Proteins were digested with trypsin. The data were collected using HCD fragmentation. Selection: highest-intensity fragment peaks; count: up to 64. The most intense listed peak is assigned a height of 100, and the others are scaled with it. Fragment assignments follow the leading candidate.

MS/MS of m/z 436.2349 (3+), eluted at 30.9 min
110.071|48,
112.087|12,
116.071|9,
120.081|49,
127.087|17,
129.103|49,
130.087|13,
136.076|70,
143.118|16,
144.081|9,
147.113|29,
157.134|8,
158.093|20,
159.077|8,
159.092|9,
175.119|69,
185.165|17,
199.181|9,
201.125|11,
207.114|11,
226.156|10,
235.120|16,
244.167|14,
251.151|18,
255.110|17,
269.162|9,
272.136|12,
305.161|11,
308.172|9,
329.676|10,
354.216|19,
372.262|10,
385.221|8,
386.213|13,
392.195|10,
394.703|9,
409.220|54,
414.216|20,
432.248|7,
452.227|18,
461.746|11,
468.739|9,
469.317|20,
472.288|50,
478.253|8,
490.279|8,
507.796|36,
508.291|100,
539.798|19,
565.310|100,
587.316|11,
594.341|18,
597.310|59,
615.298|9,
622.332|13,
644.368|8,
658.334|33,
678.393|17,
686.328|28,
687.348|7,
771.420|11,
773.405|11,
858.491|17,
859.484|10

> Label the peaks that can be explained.
175.119  y1
409.220  y3
508.291  y4
678.393  y6
461.746  y8++
539.798  y9++
597.310  y10++
385.221  b3
686.328  b6
158.093  y1-NH3
305.161  y2-NH3
392.195  y3-NH3
490.279  y4-H2O
858.491  y8-CH4SO
507.796  y9-CH4SO++
565.310  y10-CH4SO++
622.332  b6-CH4SO
201.125  a2
658.334  a6
112.087  immonium R-NH3
120.081  immonium F

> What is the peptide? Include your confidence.
IDRPM(+15.99)GIVSFR (0.99)

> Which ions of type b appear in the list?
b3 and b6.

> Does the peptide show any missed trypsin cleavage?
Zero.